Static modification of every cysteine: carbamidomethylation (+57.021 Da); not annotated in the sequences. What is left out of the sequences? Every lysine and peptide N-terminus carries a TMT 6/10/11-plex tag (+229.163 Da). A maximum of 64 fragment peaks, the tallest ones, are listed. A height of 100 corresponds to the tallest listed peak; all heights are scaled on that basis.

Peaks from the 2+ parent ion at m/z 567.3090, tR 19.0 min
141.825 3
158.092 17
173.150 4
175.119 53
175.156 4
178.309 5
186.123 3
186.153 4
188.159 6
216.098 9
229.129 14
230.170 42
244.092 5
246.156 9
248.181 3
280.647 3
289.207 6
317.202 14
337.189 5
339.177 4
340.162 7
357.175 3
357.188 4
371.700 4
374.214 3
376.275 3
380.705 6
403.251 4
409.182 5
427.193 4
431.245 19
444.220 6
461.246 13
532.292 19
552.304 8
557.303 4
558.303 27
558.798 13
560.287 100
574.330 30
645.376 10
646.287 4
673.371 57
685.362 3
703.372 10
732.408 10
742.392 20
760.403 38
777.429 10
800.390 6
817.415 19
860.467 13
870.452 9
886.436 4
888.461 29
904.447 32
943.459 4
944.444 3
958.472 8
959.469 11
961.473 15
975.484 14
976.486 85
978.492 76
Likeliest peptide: SNELSQAR, very high, 99%
Protein's organism: Mus musculus | Measured neutral mass: 1132.603 Da | Stretches of unproven order: none
Peak assignments: 175.119 = y1 | 246.156 = y2 | 374.214 = y3 | 461.246 = y4 | 574.330 = y5 | 703.372 = y6 | 817.415 = y7 | 317.202 = b1 | 431.245 = b2 | 560.287 = b3 | 673.371 = b4 | 760.403 = b5 | 888.461 = b6 | 158.092 = y1-NH3 | 229.129 = y2-NH3 | 357.188 = y3-NH3 | 444.220 = y4-NH3 | 557.303 = y5-NH3 | 685.362 = y6-H2O | 800.390 = y7-NH3 | 742.392 = b5-H2O | 870.452 = b6-H2O | 289.207 = a1 | 403.251 = a2 | 532.292 = a3 | 645.376 = a4 | 732.408 = a5 | 860.467 = a6 | 558.303 = precursor-H2O(2+) | 558.798 = precursor-NH3(2+) | 216.098 = internal SQ | 244.092 = internal NE | 357.175 = internal NEL | 230.170 = intact tag

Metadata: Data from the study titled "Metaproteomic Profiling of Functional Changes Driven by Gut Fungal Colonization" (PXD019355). The sample is from Mus musculus. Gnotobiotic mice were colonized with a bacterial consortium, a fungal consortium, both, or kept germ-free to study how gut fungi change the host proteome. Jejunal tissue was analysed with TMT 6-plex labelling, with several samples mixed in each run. Experimental condition: material: jejunal tissue. Enzymatic digestion was performed using trypsin. Measured on Orbitrap Fusion Lumos (HCD).